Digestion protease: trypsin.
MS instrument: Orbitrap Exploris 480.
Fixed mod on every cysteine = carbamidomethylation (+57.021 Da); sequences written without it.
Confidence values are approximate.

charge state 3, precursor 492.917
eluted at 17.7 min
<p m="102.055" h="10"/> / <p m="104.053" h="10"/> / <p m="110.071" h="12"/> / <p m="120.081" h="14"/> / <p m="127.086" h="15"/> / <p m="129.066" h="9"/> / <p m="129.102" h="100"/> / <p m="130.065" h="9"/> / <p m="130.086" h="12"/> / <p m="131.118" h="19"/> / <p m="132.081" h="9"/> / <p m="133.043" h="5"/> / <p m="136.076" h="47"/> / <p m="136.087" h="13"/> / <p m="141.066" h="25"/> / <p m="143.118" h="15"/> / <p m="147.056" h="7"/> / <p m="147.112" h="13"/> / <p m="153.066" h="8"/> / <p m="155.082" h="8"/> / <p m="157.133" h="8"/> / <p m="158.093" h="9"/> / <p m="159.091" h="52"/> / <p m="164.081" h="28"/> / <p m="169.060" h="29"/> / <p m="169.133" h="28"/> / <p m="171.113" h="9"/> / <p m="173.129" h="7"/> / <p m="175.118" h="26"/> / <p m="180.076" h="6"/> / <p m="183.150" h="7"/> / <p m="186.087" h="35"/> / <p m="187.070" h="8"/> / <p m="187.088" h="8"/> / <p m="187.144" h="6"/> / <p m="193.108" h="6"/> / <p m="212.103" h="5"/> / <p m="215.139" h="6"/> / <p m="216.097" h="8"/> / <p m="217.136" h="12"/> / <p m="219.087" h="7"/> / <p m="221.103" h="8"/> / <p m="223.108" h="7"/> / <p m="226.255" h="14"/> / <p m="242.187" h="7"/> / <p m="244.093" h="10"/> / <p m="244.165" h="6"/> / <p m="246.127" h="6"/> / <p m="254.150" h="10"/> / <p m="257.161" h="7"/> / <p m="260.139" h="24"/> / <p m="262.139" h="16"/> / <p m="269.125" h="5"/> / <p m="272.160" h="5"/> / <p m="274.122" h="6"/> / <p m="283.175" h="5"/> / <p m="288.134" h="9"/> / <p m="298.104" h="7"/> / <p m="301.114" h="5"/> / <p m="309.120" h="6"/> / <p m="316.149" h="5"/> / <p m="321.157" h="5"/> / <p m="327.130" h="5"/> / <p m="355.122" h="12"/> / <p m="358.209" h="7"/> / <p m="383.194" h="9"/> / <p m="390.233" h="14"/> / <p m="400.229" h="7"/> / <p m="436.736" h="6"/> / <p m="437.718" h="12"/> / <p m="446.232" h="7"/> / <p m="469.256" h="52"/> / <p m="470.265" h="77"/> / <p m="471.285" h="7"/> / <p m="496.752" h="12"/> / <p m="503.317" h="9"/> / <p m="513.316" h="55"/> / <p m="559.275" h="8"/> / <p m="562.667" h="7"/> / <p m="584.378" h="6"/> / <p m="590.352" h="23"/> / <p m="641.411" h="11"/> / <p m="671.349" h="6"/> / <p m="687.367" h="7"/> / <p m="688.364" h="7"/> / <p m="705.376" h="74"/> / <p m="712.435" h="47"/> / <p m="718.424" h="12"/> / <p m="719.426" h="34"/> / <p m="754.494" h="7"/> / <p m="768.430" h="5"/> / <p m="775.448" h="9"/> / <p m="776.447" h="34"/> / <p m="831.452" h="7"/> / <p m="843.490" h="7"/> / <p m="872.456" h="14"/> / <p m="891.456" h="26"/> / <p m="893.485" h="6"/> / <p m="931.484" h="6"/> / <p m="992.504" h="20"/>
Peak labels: 102.06 = E immonium, 129.10 = y1-H2O, 130.09 = y1-NH3, 147.11 = y1, 158.09 = a2, 159.09 = W immonium, 169.06 = b2-NH3, 186.09 = b2, 187.09 = b2+i, 254.15 = internal-GLT-H2O, 262.14 = y2, 272.16 = internal-GLT, 298.10 = b3-NH3, 301.11 = internal-NEG, 316.15 = internal-N[+0.9840]SL, 355.12 = b4-NH3, 390.23 = y3, 437.72 = y7-NH3(2+), 446.23 = y7(2+), 496.75 = y8(2+), 503.32 = y4, 590.35 = y5, 687.37 = y6-H2O, 705.38 = y6, 891.46 = y7, 992.50 = y8
Assignment: ANEGLTWN[+0.9840]SLKDK, 0.99
Calculated monoisotopic mass: 1475.7256 Da; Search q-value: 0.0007; Precursor neutral mass: 1475.729 Da; Order not shown by the fragments: A1-N2, E3-L5